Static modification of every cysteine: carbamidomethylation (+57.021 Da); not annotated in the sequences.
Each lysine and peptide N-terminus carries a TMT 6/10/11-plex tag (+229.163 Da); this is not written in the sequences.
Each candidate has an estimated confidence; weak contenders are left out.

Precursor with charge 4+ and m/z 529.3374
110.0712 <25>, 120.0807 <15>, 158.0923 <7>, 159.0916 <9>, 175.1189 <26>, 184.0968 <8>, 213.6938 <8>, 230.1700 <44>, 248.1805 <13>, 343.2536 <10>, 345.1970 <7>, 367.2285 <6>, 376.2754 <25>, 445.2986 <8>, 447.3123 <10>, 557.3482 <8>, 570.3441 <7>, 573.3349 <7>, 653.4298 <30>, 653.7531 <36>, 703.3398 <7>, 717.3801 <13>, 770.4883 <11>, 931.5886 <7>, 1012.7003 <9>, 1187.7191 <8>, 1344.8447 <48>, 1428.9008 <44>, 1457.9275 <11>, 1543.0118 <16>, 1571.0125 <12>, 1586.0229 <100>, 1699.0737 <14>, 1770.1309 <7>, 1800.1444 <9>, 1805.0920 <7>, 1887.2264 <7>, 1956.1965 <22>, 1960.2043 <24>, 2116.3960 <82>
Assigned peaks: y1-NH3 (158.0923), y1 (175.1189), tag ion (230.1700), b1 (345.1970), y6 (770.4883), b6 (1344.8447), b7 (1457.9275), a8 (1543.0118), b8 (1571.0125), b9 (1699.0737), y11 (1770.1309)
Call: DLKKGDIIQLQR (99%)
PTMs: only the fixed ones | Chemical formula: C86[13C]12H171N22[15N]3O25 | Monoisotopic mass: 2113.3192 Da | Matched intensity: 26% | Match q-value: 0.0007 | Protein match: Bifunctional glutamate/proline--tRNA ligase (EPRS1, P07814) | Organism: Homo sapiens | Neutral mass: 2113.320 Da | Residues whose order the peaks leave open: L2-D6, L10-Q11

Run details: Sample origin: Homo sapiens. Sample details: material: esophageal biopsy; multiplexed: Barrett's esophagus, paired adjacent normal and non-Barrett's control biopsies. The protein sample was treated with trypsin for digestion. Analysis was carried out on Q Exactive HF-X. Processing: isotope clusters collapsed and converted to charge 1; other peaks left as measured.